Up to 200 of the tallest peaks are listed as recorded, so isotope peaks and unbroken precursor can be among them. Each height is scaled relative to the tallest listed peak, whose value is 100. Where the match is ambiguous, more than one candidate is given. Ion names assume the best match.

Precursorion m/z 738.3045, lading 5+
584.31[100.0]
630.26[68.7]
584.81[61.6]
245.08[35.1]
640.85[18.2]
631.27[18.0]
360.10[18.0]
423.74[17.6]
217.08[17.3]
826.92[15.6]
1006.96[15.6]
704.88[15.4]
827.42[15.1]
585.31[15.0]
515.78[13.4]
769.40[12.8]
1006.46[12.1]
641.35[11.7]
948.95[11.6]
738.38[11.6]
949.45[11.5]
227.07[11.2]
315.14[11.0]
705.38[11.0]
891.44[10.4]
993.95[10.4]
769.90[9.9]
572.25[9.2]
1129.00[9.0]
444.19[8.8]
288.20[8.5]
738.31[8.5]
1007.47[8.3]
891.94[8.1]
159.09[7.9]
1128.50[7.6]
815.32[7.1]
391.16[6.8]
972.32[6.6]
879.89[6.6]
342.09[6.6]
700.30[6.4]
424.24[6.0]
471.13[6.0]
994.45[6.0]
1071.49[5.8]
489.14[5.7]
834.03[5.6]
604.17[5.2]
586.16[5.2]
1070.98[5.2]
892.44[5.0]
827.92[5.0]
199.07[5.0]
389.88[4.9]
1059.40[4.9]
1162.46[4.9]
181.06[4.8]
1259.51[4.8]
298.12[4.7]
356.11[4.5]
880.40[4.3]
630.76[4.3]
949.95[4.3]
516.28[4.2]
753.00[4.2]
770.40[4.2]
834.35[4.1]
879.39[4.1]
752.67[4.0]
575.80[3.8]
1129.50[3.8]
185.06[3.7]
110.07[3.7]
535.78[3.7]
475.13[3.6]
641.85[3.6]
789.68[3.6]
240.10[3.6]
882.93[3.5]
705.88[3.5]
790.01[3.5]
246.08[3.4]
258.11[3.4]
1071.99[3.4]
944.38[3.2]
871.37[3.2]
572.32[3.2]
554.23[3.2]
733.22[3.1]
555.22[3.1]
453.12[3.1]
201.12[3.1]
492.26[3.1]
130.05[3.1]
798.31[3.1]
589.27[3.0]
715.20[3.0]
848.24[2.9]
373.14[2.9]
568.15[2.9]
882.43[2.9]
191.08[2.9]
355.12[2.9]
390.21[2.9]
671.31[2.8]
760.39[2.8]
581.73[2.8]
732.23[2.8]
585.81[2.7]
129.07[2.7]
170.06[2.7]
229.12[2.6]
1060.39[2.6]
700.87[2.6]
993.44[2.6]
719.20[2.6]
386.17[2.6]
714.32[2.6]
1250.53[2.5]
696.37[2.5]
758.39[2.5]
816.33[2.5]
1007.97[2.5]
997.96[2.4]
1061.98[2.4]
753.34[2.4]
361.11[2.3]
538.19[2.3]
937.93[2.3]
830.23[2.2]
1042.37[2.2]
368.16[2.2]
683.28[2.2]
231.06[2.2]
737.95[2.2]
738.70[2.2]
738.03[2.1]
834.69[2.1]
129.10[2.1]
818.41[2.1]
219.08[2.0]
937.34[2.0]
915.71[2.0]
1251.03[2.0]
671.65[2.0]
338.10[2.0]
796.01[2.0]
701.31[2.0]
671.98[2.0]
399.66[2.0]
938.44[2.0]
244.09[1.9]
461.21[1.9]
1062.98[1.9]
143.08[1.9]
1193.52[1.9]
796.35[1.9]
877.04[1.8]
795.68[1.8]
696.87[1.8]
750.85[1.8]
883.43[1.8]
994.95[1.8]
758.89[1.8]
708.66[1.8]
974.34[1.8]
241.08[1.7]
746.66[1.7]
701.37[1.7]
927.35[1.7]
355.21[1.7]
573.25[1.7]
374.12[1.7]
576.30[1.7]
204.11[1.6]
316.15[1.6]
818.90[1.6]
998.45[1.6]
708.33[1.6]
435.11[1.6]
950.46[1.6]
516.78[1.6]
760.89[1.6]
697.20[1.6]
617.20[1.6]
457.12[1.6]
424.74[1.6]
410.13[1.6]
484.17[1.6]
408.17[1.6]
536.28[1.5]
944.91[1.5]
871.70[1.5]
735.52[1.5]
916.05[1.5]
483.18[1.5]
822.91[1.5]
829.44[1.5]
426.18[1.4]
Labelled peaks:
m/z 110.07: Imm-H
m/z 159.09: Imm-W
m/z 217.08: int. DE-28
m/z 227.07: int. DE-18
m/z 231.06: int. DD
m/z 240.10: int. QE-18
m/z 244.09: int. QD
m/z 245.08: int. DE
m/z 246.08: int. DE+i
m/z 258.11: int. QE
m/z 298.12: b2-17
m/z 315.14: b2
m/z 316.15: b2+i
m/z 342.09: int. DED-18
m/z 355.12: int. QDE-18
m/z 356.11: int. EDE-18
m/z 360.10: int. DED
m/z 361.11: int. DED+i
m/z 368.16: int. QEQ-18
m/z 373.14: int. QDE
m/z 374.12: int. EDE
m/z 386.17: int. QEQ
m/z 389.88: y10^3
m/z 390.21: y10^3+i
m/z 423.74: y7^2
m/z 424.24: y7^2+i
m/z 424.74: y7^2+2i
m/z 426.18: b3-18
m/z 444.19: b3
m/z 475.13: int. DEDD
m/z 489.14: int. DEDE
m/z 492.26: y8^2
m/z 535.78: y9^2
m/z 536.28: y9^2+i
m/z 555.22: b4-17
m/z 572.25: b4
m/z 573.25: b4+i
m/z 575.80: y10-17^2
m/z 576.30: y10-17^2+i
m/z 584.31: y10^2
m/z 584.81: y10^2+i
m/z 585.31: y10^2+2i
m/z 585.81: y10^2+3i
m/z 640.85: y11^2
m/z 641.35: y11^2+i
m/z 641.85: y11^2+2i
m/z 671.31: y17^3
m/z 671.65: y17^3+i
m/z 671.98: y17^3+2i
m/z 683.28: b5-17
m/z 696.37: y12-17^2
m/z 696.87: y12-17^2+i
m/z 700.30: b5
m/z 701.31: b5+i
m/z 704.88: y12^2
m/z 705.38: y12^2+i
m/z 705.88: y12^2+2i
m/z 714.32: y18^3
m/z 752.67: y19^3
m/z 753.00: y19^3+i
m/z 753.34: y19^3+2i
m/z 760.39: y13-18^2
m/z 760.89: y13-18^2+i
m/z 769.40: y13^2
m/z 769.90: y13^2+i
m/z 770.40: y13^2+2i
m/z 795.68: y20^3
m/z 796.01: y20^3+i
m/z 796.35: y20^3+2i
m/z 798.31: b6-17
m/z 815.32: b6
m/z 816.33: b6+i
m/z 818.41: y14-17^2
m/z 818.90: y14-17^2+i
m/z 826.92: y14^2
m/z 827.42: y14^2+i
m/z 827.92: y14^2+2i
m/z 829.44: y7-17
m/z 834.03: y21^3
m/z 877.04: y22^3
m/z 882.43: y15-18^2
m/z 882.93: y15-17^2
m/z 883.43: y15-17^2+i
m/z 891.44: y15^2
m/z 891.94: y15^2+i
m/z 892.44: y15^2+2i
m/z 927.35: b7-17
m/z 948.95: y16^2
m/z 949.45: y16^2+i
m/z 949.95: y16^2+2i
m/z 950.46: y16^2+3i
m/z 1006.46: y17^2
m/z 1006.96: y17^2+i
m/z 1007.47: y17^2+2i
m/z 1007.97: y17^2+3i
m/z 1042.37: b8-17
m/z 1059.40: b8
m/z 1061.98: y18-18^2
m/z 1070.98: y18^2
m/z 1071.49: y18^2+i
m/z 1071.99: y18^2+2i
m/z 1128.50: y19^2
m/z 1129.00: y19^2+i
m/z 1129.50: y19^2+2i
m/z 1250.53: y21^2
m/z 1251.03: y21^2+i
Shortlist:
  WQEQQDEDEDEDEDDEDEQIPSHPPRRPSH - confident, 99%
Elemental formula: C150H215N45O65
Calculated monoisotopic mass: 3686.4902 Da
Precursor mass error: -1.1 ppm
Share of listed intensity explained: 67%
Backbone bonds with an ion: 21 of 29
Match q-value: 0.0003
Source protein: Glycinin G4 (GY4, P02858)
Position in protein: 276-305
Species: Glycine max

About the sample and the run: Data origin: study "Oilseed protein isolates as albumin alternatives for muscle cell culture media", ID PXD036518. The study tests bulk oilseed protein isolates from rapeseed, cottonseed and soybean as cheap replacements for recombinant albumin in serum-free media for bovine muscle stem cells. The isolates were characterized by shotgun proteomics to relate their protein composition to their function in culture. Recorded for this sample: organism: Glycine max; material: soybean protein isolate; extract: alkaline extraction, acid precipitation, soluble at pH 7.2, ultrafiltration 3 kDa. The digestion used trypsin. MS2 spectra: HCD, acquired on Orbitrap Exploris 480.